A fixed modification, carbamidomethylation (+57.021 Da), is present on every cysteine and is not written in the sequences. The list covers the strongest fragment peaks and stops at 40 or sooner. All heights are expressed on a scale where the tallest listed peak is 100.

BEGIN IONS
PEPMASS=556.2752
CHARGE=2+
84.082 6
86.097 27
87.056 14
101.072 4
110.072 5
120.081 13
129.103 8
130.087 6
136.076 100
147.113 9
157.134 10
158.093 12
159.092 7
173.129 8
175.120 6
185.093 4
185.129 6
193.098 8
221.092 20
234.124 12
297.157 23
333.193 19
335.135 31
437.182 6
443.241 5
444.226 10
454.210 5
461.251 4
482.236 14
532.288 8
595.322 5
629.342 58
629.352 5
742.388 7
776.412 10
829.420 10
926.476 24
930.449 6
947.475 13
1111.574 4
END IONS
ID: NAPSFLGYSR
Estimated probability: 0.95
Mods: none | Error: -9.0 ppm | Cleavages seen: 6 of 9 | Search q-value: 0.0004 | Organism: Sordaria macrospora
Identified fragments: 136.076 (Y immonium) | 86.097 (L/I immonium) | 926.476 (y8) | 482.236 (y4) | 87.056 (a1) | 120.081 (F immonium) | 158.093 (a2) | 829.420 (y7) | 742.388 (y6) | 175.120 (y1) | 595.322 (y5) | 185.093 (PS internal)
Probable co-eluting peptide: YGNFPAQWK/2 at m/z 555.77, with 147.113 (y1) | 221.092 (b2) | 333.193 (y2) | 335.135 (b3) | 461.251 (y3) | 532.288 (y4) | 629.342 (y5) | 776.412 (y6) | 947.475 (y8)

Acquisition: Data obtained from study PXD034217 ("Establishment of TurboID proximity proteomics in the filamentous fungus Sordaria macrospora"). Source organism: Sordaria macrospora. Sample details: material: mycelium; medium: Sordaria Westergaard's medium with 50 nM biotin and 40 mg/L arginine; time: 4 days growth; treatment: biotin boost 10 µM, 30 min; extract: biotin affinity purification (Strep-Tactin). Digestion protease: trypsin. Instrument used: Q Exactive HF. Fragment peaks have been charge-reduced to 1+ wherever their charge could be determined.